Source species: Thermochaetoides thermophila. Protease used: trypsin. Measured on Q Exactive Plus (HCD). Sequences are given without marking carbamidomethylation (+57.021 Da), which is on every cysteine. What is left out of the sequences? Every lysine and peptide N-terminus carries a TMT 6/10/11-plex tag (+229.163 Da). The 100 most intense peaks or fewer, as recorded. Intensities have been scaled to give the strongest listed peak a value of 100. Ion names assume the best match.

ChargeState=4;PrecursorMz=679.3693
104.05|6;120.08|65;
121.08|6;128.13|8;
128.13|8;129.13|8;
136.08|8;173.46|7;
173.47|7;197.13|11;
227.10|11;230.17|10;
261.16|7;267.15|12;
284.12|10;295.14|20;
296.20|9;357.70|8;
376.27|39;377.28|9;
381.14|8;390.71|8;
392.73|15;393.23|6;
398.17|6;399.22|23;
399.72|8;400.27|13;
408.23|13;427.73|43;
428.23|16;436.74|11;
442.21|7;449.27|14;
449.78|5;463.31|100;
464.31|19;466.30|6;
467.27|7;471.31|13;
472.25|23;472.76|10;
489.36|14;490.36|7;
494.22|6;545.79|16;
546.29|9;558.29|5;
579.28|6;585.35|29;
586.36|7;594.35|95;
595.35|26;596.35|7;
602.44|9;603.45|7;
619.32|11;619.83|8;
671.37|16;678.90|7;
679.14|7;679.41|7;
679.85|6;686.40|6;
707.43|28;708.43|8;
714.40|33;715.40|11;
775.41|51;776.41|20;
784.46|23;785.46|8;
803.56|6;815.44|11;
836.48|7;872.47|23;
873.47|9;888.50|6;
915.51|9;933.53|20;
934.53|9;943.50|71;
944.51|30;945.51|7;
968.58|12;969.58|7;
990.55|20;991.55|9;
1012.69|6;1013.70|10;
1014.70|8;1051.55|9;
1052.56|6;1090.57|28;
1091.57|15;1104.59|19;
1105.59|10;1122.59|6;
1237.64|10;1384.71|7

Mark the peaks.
{"104.05": "immonium M", "120.08": "immonium F", "121.08": "immonium F isotope", "128.13": "reporter", "128.13": "reporter", "129.13": "reporter", "227.10": "internal-PE", "230.17": "cleaved tag", "261.16": "internal-FL", "267.15": "internal-FF-CO", "284.12": "internal-GPE", "295.14": "internal-FF", "376.27": "y1", "377.28": "y1 isotope", "398.17": "internal-NGPE", "400.27": "b2", "408.23": "internal-FFL", "442.21": "internal-FFF", "463.31": "y2", "464.31": "y2 isotope", "467.27": "y6²⁺", "471.31": "b3", "585.35": "b4", "586.36": "b4 isotope", "594.35": "y3", "595.35": "y3 isotope", "686.40": "a5", "707.43": "y4", "708.43": "y4 isotope", "714.40": "b5", "715.40": "b5 isotope", "815.44": "b6", "836.48": "y5", "872.47": "b7", "873.47": "b7 isotope", "915.51": "y6-H2O", "933.53": "y6", "934.53": "y6 isotope", "943.50": "b8", "944.51": "b8 isotope", "945.51": "b8 2nd isotope", "990.55": "y7", "991.55": "y7 isotope", "1090.57": "b9", "1091.57": "b9 isotope", "1104.59": "y8", "1105.59": "y8 isotope", "1122.59": "y18²⁺", "1237.64": "b10", "1384.71": "b11"}

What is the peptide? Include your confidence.
AVANETGAFFFLINGPEIMSK
Estimated confidence: 0.99

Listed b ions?
b2, b3, b4, b5, b6, b7, b8, b9, b10 and b11.